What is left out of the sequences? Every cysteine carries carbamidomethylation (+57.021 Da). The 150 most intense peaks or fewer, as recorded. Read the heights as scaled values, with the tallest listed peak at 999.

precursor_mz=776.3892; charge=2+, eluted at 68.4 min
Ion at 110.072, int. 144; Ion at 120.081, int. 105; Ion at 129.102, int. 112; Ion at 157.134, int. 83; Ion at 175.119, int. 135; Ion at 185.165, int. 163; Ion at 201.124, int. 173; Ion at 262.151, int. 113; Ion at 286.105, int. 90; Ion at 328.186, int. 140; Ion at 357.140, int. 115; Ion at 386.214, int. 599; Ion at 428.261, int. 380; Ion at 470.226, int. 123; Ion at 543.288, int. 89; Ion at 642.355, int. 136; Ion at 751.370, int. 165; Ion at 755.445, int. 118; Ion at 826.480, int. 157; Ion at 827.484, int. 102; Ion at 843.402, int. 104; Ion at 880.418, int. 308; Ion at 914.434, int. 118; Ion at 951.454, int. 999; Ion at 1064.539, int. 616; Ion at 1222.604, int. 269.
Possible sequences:
* LSESALAEQFDVSR | 99%
Modifications: none; Molecular formula: C66H106N18O25; Calculated mass: 1550.7577 Da; Precursor error: +4.0 ppm; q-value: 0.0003; Order not shown by the fragments: L1-S2, S4-A5, Q9-V12
Matched peaks: {"175.119": "y(1) +R", "262.151": "y(2) +S", "751.370": "y(6)", "880.418": "y(7) +E", "951.454": "y(8) +A", "1064.539": "y(9) +L", "1222.604": "y(11) +SA", "201.124": "b(2) +LS", "470.226": "b(5)-H2O", "120.081": "Imm-F"}
Apparently also in the isolation window: HTQLQENFGANM(ox)LAIVDGVPR (3+), giving y(4) 428.261, y(5) 543.288, y(6) 642.355, y(7) 755.445, y(8) 826.480

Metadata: Sample organism: Microbacterium sp. Experimental condition: strain: HG3. The protein sample was treated with trypsin for digestion. The mass spectrometer used for acquisition was Q Exactive HF.